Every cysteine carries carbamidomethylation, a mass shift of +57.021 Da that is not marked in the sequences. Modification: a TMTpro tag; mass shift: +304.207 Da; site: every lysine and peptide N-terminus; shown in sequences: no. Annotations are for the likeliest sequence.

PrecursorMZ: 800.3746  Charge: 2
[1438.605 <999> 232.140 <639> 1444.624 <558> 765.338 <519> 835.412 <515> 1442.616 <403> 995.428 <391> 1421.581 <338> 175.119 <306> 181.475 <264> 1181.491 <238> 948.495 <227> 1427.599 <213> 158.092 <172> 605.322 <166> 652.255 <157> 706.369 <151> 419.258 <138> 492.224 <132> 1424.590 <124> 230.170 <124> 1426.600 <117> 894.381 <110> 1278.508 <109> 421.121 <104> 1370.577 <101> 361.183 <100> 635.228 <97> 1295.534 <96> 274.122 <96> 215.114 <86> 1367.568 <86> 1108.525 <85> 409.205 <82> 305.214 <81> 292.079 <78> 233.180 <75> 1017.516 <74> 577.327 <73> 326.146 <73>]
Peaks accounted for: y1-NH3 158.092; y1 175.119; y2-NH3 215.114; y2 232.140; internal LC 274.122; internal CM 292.079; whole tag 305.214; y3 361.183; b1 419.258; internal CME 421.121; y4 492.224; a3 577.327; b3 605.322; y5-NH3 635.228; y5 652.255; b4 706.369; y6 765.338; b5 835.412; y7 894.381; b6 948.495; y8 995.428; b7 1108.525; y10 1181.491
Suggested sequence: NGETELCMEGR, very strong
Elemental formula: C57[13C]7H107N17[15N]2O24S2 | Calculated monoisotopic mass: 1598.7353 Da | Error: -0.4 ppm | Bonds covered: 9 of 10 | Residues the ladder does not order: G2-E3

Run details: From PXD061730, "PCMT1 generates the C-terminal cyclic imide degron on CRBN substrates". Species listed for the study: Homo sapiens and Mus musculus. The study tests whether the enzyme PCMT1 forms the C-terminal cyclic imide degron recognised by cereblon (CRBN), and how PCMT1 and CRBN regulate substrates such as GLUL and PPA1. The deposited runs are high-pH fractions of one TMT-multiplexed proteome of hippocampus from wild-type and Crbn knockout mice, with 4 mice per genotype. The sample: run type: fraction series; material: hippocampus; tmt channels: wild type and Crbn knockout mice (4 each); fraction: 4. Protease: trypsin. MS instrument: Orbitrap Eclipse | fragmentation: HCD.